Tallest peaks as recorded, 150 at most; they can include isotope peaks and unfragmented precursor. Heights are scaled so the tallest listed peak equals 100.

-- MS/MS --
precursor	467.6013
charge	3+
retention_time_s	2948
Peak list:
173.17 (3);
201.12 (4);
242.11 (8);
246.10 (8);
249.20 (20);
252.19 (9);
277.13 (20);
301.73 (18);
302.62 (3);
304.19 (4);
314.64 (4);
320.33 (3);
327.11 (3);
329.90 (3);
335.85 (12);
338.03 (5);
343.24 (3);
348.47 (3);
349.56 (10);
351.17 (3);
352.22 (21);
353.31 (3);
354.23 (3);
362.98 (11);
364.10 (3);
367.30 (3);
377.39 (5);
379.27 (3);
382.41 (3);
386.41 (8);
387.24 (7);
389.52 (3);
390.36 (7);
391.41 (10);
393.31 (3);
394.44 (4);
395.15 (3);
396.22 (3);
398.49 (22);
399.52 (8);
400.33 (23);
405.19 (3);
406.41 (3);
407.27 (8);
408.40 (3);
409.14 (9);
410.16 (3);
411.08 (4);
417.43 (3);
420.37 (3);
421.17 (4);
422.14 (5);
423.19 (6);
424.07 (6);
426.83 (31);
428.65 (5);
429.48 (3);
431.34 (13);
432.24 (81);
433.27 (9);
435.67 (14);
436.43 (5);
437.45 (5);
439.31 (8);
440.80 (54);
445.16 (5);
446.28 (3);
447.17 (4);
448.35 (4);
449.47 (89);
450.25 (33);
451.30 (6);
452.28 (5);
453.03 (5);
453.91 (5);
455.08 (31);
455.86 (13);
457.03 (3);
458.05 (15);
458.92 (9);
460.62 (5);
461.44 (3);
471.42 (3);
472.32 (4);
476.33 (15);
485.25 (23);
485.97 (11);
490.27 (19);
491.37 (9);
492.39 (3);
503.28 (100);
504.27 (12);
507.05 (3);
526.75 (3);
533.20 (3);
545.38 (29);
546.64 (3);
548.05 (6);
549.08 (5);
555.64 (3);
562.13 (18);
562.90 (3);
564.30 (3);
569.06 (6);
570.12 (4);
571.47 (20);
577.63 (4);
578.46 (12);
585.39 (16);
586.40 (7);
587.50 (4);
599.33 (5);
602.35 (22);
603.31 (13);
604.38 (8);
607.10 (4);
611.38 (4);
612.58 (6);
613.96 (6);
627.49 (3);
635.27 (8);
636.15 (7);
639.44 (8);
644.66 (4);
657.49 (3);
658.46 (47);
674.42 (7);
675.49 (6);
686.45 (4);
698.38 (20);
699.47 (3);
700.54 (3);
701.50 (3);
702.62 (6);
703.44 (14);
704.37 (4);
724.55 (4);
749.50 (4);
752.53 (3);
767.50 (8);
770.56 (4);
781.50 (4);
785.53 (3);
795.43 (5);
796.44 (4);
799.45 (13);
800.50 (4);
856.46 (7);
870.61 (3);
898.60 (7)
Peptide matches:
  LKEDVLTVAWAR | 0.99
Formula: C64H105N17O18 | Calculated monoisotopic mass: 1399.7823 Da | Explained intensity: 39% | Backbone bonds with an ion: 7 of 11 | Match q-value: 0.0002 | Measured neutral mass: 1399.782 Da
What each peak is: 242.11 is b2, 246.10 is y2, 252.19 is y4++, 301.73 is y5++, 352.22 is y6++, 391.41 is b7-H2O++, 432.24 is y3, 433.27 is y3 isotope, 440.80 is b8-H2O++, 449.47 is y8-H2O++ or b8++, 476.33 is b9-H2O++, 485.25 is b9++ or y4-H2O, 503.28 is y4, 504.27 is y4 isotope, 578.46 is b10++, 585.39 is b5, 586.40 is b5 isotope, 602.35 is y5, 698.38 is b6, 699.47 is b6 isotope, 703.44 is y6, 704.37 is y6 isotope, 799.45 is b7, 800.50 is b7 isotope

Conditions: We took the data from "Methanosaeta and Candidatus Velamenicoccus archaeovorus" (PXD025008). Conditions of this sample: run type: fraction series; organism: Methanosaeta and Candidatus Velamenicoccus archaeovorus (enrichment culture); material: cells; medium: methanogenic medium with limonene as carbon source; extract: 10 000 S pellet (10kS cells); fraction: gel slice 02. The proteins underwent trypsin digestion. Acquired on LTQ Orbitrap Velos with CID. Low-resolution MS/MS; allow 0.5 m/z on fragment masses.